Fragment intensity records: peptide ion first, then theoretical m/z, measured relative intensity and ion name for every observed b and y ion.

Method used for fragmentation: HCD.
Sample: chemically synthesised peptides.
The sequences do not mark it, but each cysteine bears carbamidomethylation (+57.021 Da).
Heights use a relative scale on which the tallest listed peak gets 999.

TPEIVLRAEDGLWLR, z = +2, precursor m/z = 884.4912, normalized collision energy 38
175.12 684 y_1+
199.11 203 b_2+
288.20 102 y_2+
328.15 307 b_3+
441.23 159 b_4+
540.30 97 b_5+
558.30 49 y_9++
614.84 50 y_10++
644.39 999 y_5+
720.92 177 y_12++
759.41 117 y_6+
797.44 52 b_14++
833.97 89 y_14++
888.46 53 y_7+
959.49 274 y_8+
1009.57 83 b_9+
1124.59 411 b_10+
1181.62 57 b_11+
1294.70 86 b_12+
1480.78 47 b_13+

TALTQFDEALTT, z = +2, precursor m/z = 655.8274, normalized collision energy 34
120.07 558 y_1+
173.09 802 b_2+
221.11 999 y_2+
286.18 354 b_3+
334.20 20 y_3+
387.22 208 b_4+
515.28 113 b_5+
662.35 91 b_6+
777.38 105 b_7+
906.42 207 b_8+
977.46 149 b_9+

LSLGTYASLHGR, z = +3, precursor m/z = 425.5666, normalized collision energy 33
175.12 183 y_1+
185.10 36 y_3++
201.12 462 b_2+
232.14 232 y_2+
241.65 26 y_4++
285.16 85 y_5++
320.68 133 y_6++
369.20 377 y_3+
402.21 178 y_7++
452.74 92 y_8++
481.25 145 y_9++
482.28 236 y_4+
537.79 24 y_10++
569.32 759 y_5+
581.30 23 y_11++
640.35 999 y_6+
803.42 531 y_7+
904.46 106 y_8+
961.48 440 y_9+

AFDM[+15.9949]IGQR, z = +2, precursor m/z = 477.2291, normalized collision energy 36
175.12 480 y_1+
219.11 250 b_2+
303.18 113 y_2+
334.14 318 b_3+
360.20 999 y_3+
441.71 28 y_7++
473.28 628 y_4+
481.18 34 b_4+
620.32 237 y_5+
735.35 536 y_6+

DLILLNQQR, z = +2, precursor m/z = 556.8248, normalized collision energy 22
175.12 43 y_1+
229.12 517 b_2+
303.18 73 y_2+
329.69 10 y_5++
342.20 643 b_3+
386.23 89 y_6++
431.24 82 y_3+
442.77 438 y_7++
455.29 356 b_4+
499.31 12 y_8++
545.28 541 y_4+
568.37 142 b_5+
658.36 720 y_5+
682.41 16 b_6+
771.45 999 y_6+
810.47 25 b_7+
884.53 195 y_7+
938.53 14 b_8+